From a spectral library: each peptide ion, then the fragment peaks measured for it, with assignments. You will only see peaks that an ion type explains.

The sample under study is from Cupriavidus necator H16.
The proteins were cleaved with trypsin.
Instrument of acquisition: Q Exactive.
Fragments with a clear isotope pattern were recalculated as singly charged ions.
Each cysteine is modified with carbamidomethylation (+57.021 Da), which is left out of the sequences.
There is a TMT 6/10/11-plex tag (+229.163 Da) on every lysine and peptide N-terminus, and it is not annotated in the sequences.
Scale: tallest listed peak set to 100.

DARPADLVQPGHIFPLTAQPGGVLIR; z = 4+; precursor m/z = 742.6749
101.0721,4.8 = imm Q
110.0724,70.6 = imm H
120.0819,6.5 = imm F
155.0826,3.4 = internal PG
175.1202,11.7 = y1
183.1505,9.1 = internal PL-CO
211.1456,6.2 = internal PL
230.1719,15.3 = cleaved tag
292.1424,4.0 = internal PGH
294.1846,6.3 = internal PLT-H2O
311.1734,4.6 = internal PGGV
312.1940,5.0 = internal PLT
345.1992,7.2 = b1
383.2312,3.1 = internal PLTA
424.2581,4.4 = internal PGGVL
533.9680,6.1 = b13^3+
572.3394,3.2 = b3
614.4017,4.7 = y6
694.4272,3.7 = y7-NH3
711.4540,43.5 = y7
822.4871,3.5 = y8-NH3
839.5108,6.3 = y8
855.4572,18.6 = b6
910.5491,15.1 = y9
968.5417,8.6 = b7
1011.6014,14.3 = y10
1039.6154,3.7 = a8
1067.6074,22.2 = b8
1124.6804,4.8 = y11
1167.6748,7.5 = a9
1195.6686,74.2 = b9
1204.7166,3.7 = y12-NH3
1221.7358,40.5 = y12
1292.7195,5.5 = b10
1321.7513,3.7 = a11
1349.7430,93.8 = b11
1368.8042,12.3 = y13
1458.8094,88.1 = a12
1486.8036,100.0 = b12
1571.8918,16.2 = a13
1599.8860,9.6 = b13
1718.9673,5.7 = a14
1746.9592,14.6 = b14
2040.1226,4.2 = b17-H2O
Reliability: 0.99